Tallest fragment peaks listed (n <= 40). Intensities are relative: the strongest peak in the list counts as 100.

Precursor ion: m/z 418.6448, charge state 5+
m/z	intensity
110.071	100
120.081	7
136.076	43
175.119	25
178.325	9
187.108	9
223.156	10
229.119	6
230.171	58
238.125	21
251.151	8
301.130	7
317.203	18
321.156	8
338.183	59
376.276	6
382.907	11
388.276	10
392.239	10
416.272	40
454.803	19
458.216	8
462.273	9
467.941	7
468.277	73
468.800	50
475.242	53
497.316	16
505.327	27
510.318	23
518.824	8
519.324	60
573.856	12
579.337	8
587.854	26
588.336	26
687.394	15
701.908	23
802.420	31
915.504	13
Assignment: (tmt)-SVYK(tmt)THIDVIHYR
Confidence: 0.99
Other possibilities: none
Elemental formula: C91[13C]8H155N23[15N]2O24 | Precursor mass error: -0.5 ppm | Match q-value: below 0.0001 | Precursor neutral mass: 2088.188 Da | Order not fixed by the main ion series: V9-I10
Labelled peaks:
mz,ion
110.071,imm H
136.076,imm Y
175.119,y1
223.156,int(HI-CO)
229.119,int(ID)
230.171,cleaved tag
238.125,y3++
251.151,int(HI)
301.130,int(HY)
317.203,b1
321.156,y2-NH3
338.183,y2
388.276,a2
392.239,b6+++
416.272,b2
458.216,y3-NH3
468.277,b8+++
468.800,b4++
475.242,y3
510.318,b5-H2O++
519.324,b5++
579.337,b3
587.854,b6++
687.394,y5
701.908,b8++
802.420,y6
915.504,y7

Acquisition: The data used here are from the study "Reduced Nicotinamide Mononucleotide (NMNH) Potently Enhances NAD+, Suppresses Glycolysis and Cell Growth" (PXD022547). The sample was obtained from Homo sapiens. Recorded for this sample: material: cultured cells. The protease here was trypsin. Instrument: Orbitrap Fusion Lumos (fragmentation by HCD).